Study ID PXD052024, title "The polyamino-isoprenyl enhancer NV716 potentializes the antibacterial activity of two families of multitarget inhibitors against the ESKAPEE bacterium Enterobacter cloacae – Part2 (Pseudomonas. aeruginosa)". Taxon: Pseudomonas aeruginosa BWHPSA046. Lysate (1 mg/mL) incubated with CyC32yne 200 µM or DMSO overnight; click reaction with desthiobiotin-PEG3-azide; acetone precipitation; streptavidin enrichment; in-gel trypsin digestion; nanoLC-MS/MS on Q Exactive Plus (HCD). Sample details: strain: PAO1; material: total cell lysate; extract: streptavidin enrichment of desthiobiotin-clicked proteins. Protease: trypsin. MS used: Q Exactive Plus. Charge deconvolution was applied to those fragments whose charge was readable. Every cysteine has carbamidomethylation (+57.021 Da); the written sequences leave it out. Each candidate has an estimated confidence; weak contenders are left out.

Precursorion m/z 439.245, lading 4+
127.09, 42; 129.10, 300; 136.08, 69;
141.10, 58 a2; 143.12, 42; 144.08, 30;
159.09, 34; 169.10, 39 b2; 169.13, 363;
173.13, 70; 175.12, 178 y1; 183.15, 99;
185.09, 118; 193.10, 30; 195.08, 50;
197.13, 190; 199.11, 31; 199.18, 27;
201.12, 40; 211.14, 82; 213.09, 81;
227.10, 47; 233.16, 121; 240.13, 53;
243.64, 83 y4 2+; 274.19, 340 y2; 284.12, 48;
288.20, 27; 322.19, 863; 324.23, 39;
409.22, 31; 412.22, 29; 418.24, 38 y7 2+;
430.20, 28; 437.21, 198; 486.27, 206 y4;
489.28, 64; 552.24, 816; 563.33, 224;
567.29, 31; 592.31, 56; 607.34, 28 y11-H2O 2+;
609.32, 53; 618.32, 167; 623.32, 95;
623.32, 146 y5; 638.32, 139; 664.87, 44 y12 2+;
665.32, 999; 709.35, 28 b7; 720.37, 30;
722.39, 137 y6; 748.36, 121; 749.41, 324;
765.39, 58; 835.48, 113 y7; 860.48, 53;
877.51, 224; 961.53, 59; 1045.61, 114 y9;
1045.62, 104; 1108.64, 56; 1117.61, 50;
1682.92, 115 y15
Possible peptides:
* APEKPADPIIVHPDVR: high, 99%
Mods: none | Chemical formula: C79H128N22O23 | Cleavages seen: 10 of 15 | Observed mass: 1752.951 Da